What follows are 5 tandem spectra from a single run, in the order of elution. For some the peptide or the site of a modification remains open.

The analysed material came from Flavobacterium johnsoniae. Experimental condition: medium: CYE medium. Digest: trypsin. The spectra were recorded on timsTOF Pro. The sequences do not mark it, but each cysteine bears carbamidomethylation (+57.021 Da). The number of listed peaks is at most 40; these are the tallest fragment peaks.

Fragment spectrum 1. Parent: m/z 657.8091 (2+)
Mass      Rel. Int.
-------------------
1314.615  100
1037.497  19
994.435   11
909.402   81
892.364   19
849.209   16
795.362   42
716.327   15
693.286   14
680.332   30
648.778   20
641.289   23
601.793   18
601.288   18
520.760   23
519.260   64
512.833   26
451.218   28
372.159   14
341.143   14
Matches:
1. NYKNDGDSVFR [90%]
Calculated monoisotopic mass: 1313.6000 Da | Explained intensity: 29% | Order not shown by the fragments: N1-Y2, G6-R11
Annotation: 680.332 is y6 | 795.362 is y7 | 909.402 is y8 | 1037.497 is y9

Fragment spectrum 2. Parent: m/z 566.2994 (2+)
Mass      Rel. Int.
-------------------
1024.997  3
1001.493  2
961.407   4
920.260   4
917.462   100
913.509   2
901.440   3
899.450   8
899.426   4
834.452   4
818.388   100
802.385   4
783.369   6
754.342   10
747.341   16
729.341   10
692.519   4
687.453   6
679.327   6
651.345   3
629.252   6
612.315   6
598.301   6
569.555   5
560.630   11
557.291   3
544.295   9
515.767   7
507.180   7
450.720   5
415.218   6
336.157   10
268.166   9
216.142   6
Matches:
1. TLVAENDELK [90%]
Calculated monoisotopic mass: 1130.5819 Da | Explained intensity: 64% | Order not shown by the fragments: E5-K10
Annotation: 450.720 is y8-NH3(2+) | 515.767 is y9(2+) | 557.291 is precursor-H2O(2+) | 729.341 is y6-H2O | 747.341 is y6 | 818.388 is y7 | 899.450 is y8-H2O | 917.462 is y8

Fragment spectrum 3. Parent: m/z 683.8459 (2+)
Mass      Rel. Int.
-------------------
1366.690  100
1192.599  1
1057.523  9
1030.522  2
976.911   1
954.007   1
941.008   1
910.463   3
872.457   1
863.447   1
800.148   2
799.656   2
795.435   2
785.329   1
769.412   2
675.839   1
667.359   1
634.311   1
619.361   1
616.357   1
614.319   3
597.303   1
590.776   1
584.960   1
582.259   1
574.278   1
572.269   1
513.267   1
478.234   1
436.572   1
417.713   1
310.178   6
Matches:
1. WRNPLQFDYK [90%]
Calculated monoisotopic mass: 1365.6830 Da | Explained intensity: 78% | Order not shown by the fragments: W1-N3, P4-L5, F7-D8, Y9-K10
Annotation: 310.178 is y2 | 572.269 is y4 | 667.359 is b5 | 795.435 is b6 | 910.463 is y7 | 1057.523 is b8 | 1366.690 is precursor

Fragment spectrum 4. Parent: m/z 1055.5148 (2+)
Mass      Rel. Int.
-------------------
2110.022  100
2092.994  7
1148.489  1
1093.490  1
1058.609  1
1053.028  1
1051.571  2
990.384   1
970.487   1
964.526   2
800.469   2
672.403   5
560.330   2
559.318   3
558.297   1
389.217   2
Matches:
1. LGDNNGFGGEVSYQLGLNQK [60%]
Annotation: 389.217 is y3 | 559.318 is y5 | 672.403 is y6 | 800.469 is y7 | 2110.022 is precursor

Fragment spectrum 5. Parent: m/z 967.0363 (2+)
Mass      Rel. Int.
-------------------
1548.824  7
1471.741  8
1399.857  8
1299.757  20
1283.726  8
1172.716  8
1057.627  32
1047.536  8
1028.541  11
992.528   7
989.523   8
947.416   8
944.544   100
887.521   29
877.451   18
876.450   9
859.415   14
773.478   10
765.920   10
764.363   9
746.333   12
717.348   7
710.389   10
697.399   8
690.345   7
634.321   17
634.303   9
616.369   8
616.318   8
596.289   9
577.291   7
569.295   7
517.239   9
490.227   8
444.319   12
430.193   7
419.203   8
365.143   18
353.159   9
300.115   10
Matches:
1. GLYNSVELLGNTEVILAK [90%]
Calculated monoisotopic mass: 1932.0568 Da | Explained intensity: 57% | Order not shown by the fragments: G1-V6, E7-L8, T12-V14, I15-K18
Annotation: 430.193 is int. NSVE | 444.319 is y4 | 517.239 is b5-H2O | 634.321 is b6 | 746.333 is b7-NH3 | 773.478 is y7 | 859.415 is b8-NH3 | 876.450 is b8 | 887.521 is y8 | 944.544 is y9 | 989.523 is b9 | 1028.541 is b10-H2O | 1057.627 is y10 | 1299.757 is y12 | 1471.741 is b14-H2O